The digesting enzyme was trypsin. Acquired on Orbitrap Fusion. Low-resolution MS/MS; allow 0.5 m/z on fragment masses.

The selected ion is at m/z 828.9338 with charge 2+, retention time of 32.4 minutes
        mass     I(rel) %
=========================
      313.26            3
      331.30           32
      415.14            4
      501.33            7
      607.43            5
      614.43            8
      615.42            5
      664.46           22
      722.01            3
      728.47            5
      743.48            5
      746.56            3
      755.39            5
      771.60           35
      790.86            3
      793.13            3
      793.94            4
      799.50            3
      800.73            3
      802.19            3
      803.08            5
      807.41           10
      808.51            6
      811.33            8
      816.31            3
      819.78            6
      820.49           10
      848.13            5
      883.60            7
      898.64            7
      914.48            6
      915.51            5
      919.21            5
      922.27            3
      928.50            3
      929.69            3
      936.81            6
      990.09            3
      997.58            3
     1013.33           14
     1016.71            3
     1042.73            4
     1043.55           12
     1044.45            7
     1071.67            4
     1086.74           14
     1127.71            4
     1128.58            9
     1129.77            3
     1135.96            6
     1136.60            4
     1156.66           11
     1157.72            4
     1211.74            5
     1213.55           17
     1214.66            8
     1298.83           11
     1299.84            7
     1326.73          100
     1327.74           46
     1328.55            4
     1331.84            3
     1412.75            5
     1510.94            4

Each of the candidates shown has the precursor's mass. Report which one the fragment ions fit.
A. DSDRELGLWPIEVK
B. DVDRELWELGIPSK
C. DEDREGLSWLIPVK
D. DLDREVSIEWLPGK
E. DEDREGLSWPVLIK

Selected: B, DVDRELWELGIPSK. Matches among the b and y ions: 3 for A, 19 for B, 4 for C, 7 for D and 4 for E.

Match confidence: high
Peak annotations:
mz,ion
313.26,y3-H2O+
331.30,y3+
501.33,y5+
614.43,y6+
664.46,y11++
722.01,y12++
728.47,b6+
743.48,y7+
771.60,y13++
914.48,b7+
1042.73,y9+
1043.55,b8+
1044.45,b8+ iso1
1128.58,a9+
1156.66,b9+
1157.72,b9+ iso1
1213.55,b10+
1214.66,b10+ iso1
1326.73,b11+
1327.74,y11+
1328.55,y11+ iso1
1510.94,b13+